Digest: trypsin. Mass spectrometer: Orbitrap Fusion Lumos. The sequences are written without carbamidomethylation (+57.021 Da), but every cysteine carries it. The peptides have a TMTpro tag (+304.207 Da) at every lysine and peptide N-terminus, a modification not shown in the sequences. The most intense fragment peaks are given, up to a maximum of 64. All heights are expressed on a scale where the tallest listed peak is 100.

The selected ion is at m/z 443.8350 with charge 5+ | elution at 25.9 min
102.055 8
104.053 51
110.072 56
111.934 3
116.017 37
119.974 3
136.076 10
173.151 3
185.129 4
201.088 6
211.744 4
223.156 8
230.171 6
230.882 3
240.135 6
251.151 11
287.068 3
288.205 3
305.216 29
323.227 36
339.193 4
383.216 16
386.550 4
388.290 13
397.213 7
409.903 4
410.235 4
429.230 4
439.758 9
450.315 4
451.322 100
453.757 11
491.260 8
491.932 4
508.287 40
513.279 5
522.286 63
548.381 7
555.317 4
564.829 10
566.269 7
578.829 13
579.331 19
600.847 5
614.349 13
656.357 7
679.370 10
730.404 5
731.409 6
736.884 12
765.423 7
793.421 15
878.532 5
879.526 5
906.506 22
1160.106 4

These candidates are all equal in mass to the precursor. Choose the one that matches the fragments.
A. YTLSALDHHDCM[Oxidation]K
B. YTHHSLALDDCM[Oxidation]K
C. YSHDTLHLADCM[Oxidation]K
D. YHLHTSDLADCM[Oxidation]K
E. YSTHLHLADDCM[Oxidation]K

Final answer: E, YSTHLHLADDCM[Oxidation]K. Matching b and y ions: 1 for A, 4 for B, 2 for C, 2 for D and 11 for E.

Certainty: fairly confident
Matched peaks:
| m/z | ion |
|---|---|
| 104.053 | M immonium |
| 110.072 | H immonium |
| 136.076 | Y immonium |
| 185.129 | int(LA) |
| 223.156 | int(HL-CO) |
| 251.151 | int(HL) |
| 305.216 | intact tag |
| 397.213 | b4^2+ |
| 409.903 | b8^3+ |
| 410.235 | b8^3+ 13C |
| 451.322 | y1 |
| 453.757 | b5^2+ |
| 513.279 | b6-H2O^2+ |
| 522.286 | b6^2+ |
| 555.317 | b2 |
| 578.829 | b7^2+ |
| 614.349 | b8^2+ |
| 656.357 | b3 |
| 765.423 | a4 |
| 793.421 | b4 |
| 906.506 | b5 |